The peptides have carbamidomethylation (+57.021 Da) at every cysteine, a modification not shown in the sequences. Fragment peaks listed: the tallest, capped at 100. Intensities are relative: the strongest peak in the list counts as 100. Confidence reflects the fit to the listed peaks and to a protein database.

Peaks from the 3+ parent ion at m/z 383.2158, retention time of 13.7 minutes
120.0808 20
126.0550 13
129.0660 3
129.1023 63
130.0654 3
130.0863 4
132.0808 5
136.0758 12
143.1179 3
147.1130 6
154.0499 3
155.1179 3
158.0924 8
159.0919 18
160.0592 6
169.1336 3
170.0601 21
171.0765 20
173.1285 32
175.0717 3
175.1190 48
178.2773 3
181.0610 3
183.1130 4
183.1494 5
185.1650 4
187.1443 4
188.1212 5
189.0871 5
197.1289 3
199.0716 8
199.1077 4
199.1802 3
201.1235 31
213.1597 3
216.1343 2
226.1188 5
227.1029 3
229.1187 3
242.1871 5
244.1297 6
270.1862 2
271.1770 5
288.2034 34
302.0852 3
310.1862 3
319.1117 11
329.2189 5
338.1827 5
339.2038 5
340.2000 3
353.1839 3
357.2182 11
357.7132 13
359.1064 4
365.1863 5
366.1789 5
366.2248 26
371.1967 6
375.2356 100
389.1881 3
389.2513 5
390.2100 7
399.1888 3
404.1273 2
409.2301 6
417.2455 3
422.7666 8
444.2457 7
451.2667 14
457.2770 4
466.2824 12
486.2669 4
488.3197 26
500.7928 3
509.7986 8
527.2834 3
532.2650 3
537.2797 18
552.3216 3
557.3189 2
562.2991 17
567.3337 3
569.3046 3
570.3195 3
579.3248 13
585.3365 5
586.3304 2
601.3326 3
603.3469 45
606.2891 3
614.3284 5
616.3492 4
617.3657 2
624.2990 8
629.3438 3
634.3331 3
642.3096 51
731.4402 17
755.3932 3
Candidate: ESSLKDLSIR 0.99
Modifications: none
Chemical formula: C48H86N14O18
Calculated mass: 1146.6245 Da
Explained intensity: 54%
Bond coverage: 9 of 9
Source protein: Serine/threonine-protein kinase 33 (Stk33, Q924X7)
Residues: 65-74
Protein's organism: Mus musculus
Observed mass: 1146.626 Da
Order taken from the database: none
Assigned peaks: 158.09 = y_1-NH3, 173.13 = internal-SL-CO, 175.07 = internal-SS, 175.12 = y_1, 183.11 = internal-SL-H2O, 188.12 = y_3^2, 189.09 = a_2, 199.07 = b_2-H2O, 201.12 = internal-SL, 216.13 = internal-KD-CO, 229.12 = internal-DL, 242.19 = internal-LK, 244.13 = internal-KD, 271.18 = y_2-NH3, 288.20 = y_2, 329.22 = internal-SLK, 340.20 = y_9^3, 357.71 = y_6-NH3^2, 366.22 = y_6^2, 375.24 = y_3, 399.19 = b_4-H2O, 422.77 = y_7^2, 444.25 = internal-SLKD, 457.28 = y_8-H2O^2, 466.28 = y_8^2, 488.32 = y_4, 500.79 = y_9-H2O^2, 509.80 = y_9^2, 527.28 = b_5-H2O, 585.34 = y_5-H2O, 603.35 = y_5, 642.31 = b_6-H2O, 731.44 = y_6, 755.39 = b_7-H2O

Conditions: Derived from Mus musculus. Experimental condition: material: chromatoid body from testis; genotype: Smg6 germ-cell conditional knockout (Ngn3-Cre); extract: DDX4 immunoprecipitation (chromatoid body isolation). Proteins were digested with trypsin. Fragmentation: HCD; instrument: LTQ Orbitrap Elite.